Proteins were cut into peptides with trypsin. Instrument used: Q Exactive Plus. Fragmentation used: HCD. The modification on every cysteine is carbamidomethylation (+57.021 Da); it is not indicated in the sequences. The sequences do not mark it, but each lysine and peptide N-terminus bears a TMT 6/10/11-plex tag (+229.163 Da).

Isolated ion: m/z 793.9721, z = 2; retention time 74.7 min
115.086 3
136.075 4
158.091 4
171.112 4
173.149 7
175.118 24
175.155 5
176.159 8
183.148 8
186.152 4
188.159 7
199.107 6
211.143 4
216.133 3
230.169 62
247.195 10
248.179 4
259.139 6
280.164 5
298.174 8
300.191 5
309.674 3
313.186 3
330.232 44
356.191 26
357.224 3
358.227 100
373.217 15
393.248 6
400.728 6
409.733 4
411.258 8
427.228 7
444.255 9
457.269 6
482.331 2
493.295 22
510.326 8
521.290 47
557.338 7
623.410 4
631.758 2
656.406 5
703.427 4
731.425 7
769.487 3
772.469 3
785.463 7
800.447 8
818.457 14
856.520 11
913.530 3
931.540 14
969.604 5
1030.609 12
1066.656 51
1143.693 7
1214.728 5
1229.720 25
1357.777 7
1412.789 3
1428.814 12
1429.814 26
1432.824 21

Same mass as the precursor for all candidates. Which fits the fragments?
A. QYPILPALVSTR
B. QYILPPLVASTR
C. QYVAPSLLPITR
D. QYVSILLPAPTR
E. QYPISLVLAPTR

Candidate E. Looking at matched b and y ions, we get 8 for A, 5 for B, 5 for C, 9 for D and 18 for E.

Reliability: confident
Explained peaks: [(358.227, "b1"), (230.169, "tag ion"), (1066.656, "y10"), (521.290, "b2"), (330.232, "a1"), (356.191, "y3-NH3"), (1229.720, "y11"), (175.118, "y1"), (493.295, "a2"), (373.217, "y3"), (931.540, "b6"), (818.457, "b5"), (1030.609, "b7"), (856.520, "y8"), (444.255, "y4"), (800.447, "b5-H2O"), (411.258, "int(PISL)"), (298.174, "int(PIS)"), (183.148, "int(PI-CO)"), (510.326, "int(PISLV)"), (557.338, "y5"), (427.228, "y4-NH3"), (785.463, "precursor-NH3(2+)"), (731.425, "b4"), (1143.693, "b8"), (259.139, "y2-NH3"), (199.107, "int(PT)"), (280.164, "int(PIS-H2O)"), (1214.728, "b9"), (656.406, "y6"), (969.604, "y9"), (300.191, "int(SLV)"), (136.075, "imm. Y"), (623.410, "int(PISLVL)"), (158.091, "y1-NH3"), (211.143, "int(PI)"), (171.112, "int(PT-CO)"), (703.427, "a4"), (769.487, "y7"), (913.530, "b6-H2O")]